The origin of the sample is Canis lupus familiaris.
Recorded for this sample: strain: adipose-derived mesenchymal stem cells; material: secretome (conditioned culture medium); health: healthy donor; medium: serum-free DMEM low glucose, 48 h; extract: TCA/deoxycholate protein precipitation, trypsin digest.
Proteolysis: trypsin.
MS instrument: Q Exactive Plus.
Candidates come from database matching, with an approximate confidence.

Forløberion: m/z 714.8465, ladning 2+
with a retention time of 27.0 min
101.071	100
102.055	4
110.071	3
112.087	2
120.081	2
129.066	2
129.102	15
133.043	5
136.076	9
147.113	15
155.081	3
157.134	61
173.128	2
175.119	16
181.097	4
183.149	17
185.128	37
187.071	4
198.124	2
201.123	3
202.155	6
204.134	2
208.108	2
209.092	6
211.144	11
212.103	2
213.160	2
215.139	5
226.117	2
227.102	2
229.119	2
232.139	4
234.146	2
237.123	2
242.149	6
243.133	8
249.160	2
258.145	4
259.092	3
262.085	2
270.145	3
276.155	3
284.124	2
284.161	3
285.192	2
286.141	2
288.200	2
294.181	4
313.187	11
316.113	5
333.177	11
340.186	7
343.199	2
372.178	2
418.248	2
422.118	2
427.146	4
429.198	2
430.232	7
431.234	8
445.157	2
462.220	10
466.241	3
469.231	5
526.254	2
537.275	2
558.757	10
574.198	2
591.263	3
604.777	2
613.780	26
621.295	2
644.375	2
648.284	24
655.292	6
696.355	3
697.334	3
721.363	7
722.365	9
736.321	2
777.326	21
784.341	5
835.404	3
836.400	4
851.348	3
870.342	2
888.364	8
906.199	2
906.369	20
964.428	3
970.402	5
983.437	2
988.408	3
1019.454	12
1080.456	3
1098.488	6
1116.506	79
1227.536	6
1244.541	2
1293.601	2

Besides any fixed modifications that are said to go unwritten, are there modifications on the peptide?
No, nothing to report.

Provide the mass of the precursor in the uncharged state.
The value is 1427.678 Da, the product of (m/z − 1.00728) and 2.

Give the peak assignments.
y1 +K at 147.11 | y2 +E at 276.16 | y3 +G at 333.18 | y4 +E at 462.22 | y5 +E at 591.26 | y6 +G at 648.28 | y7 +E at 777.33 | y8 +E at 906.37 | y9 +L at 1019.45 | y10 +P at 1116.51 | y10++ at 558.76 | b2 +AL at 185.13 | b3 +Q at 313.19 | y1-H2O at 129.10 | y2-H2O at 258.15 | y8-H2O at 888.36 | y10-H2O at 1098.49 | y11-NH3 at 1227.54 | y11-H2O++ at 613.78 | a2 at 157.13 | a3 at 285.19 | int. PL-CO at 183.15 | int. EG at 187.07 | int. QP-CO at 198.12 | int. PL at 211.14 | int. LE-CO at 215.14 | int. QP at 226.12 | int. LQ at 242.15 | int. LE at 243.13 | int. EE at 259.09 | int. EEG at 316.11 | int. PLE at 340.19 | int. LEE at 372.18 | int. LEEG at 429.20 | int. EEGE at 445.16 | int. PLEE at 469.23 | int. PLEEG at 526.25 | int. PLEEGE at 655.29 | Imm-Q at 101.07 | Imm-E at 102.06

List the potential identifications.
ALQPLEEGEEGEK (confidence 99%)

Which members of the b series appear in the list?
b2 and b3.